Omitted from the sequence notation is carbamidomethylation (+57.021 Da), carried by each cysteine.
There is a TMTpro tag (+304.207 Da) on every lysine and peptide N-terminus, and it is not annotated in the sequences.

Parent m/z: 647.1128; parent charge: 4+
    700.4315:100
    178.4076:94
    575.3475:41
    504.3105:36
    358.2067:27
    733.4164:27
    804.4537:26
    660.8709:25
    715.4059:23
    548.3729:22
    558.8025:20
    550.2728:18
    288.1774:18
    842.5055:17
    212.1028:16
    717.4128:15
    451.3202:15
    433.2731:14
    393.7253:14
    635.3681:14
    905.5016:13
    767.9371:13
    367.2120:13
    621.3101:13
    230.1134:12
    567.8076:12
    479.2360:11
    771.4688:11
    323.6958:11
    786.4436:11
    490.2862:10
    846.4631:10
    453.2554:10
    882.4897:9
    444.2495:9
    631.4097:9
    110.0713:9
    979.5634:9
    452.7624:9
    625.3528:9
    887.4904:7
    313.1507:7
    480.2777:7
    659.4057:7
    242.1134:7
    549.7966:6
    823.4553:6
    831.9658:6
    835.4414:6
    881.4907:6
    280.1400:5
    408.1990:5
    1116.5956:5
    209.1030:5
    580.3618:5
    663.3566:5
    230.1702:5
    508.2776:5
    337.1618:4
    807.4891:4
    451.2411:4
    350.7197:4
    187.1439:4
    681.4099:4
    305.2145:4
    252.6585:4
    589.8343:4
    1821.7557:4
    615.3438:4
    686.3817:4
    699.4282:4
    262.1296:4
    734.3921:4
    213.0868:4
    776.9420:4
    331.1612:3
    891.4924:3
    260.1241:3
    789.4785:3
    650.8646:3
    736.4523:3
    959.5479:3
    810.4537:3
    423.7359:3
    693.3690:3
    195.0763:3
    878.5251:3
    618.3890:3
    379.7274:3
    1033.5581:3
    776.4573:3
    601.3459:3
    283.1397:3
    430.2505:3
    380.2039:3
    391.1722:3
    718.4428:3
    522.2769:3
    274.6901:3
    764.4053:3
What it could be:
1) QAAASATQT(-h2o)IAAAQHAASTPK, probability 85%
2) another sequence or form, probability 15%
Mods: dehydration on T9; Formula: C99[13C]14H187N29[15N]4O35; Theoretical neutral mass: 2584.4218 Da; Precursor error: +0.1 ppm; Share of listed intensity explained: 37%; Cleavages seen: 13 of 20; Source protein: Talin-1 (TLN1, Q9Y490); Protein positions: 923-943; Organism: Homo sapiens; Measured neutral mass: 2584.422 Da
Matched peaks: 451.3202 -> y1+, 548.3729 -> y2+, 274.6901 -> y2++, 736.4523 -> y4+, 807.4891 -> y5+, 878.5251 -> y6+, 776.9420 -> y13++, 891.4924 -> y15++, 433.2731 -> b1+, 504.3105 -> b2+, 575.3475 -> b3+, 733.4164 -> b5+, 804.4537 -> b6+, 905.5016 -> b7+, 1033.5581 -> b8+, 1116.5956 -> b9+, 631.4097 -> y3-H2O+, 718.4428 -> y4-H2O+, 789.4785 -> y5-H2O+, 767.9371 -> y13-H2O++, 831.9658 -> y14-H2O++, 882.4897 -> y15-H2O++, 715.4059 -> b5-H2O+, 786.4436 -> b6-H2O+, 887.4904 -> b7-H2O+, 776.4573 -> a6+, 212.1028 -> int AAS-H2O, 230.1134 -> int AAS, 242.1134 -> int SAT-H2O, 260.1241 -> int SAT, 280.1400 -> int HAA, 313.1507 -> int TQT(-h2o), 331.1612 -> int ASAT, 337.1618 -> int AQH, 408.1990 -> int AAQH, 110.0713 -> imm H, 305.2145 -> intact tag

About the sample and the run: The specimen is from Homo sapiens. Sample conditions: strain: HCT116; material: cell lysate; extract: soluble fraction after 48-58 °C heat gradient; multiplexed treatments: water control, O-acetyl-ADP-ribose, ADP-ribose, nicotinamide, NAD, AMP (1 mM each). Digested with trypsin. MS/MS on Orbitrap Fusion Lumos, fragmentation by HCD.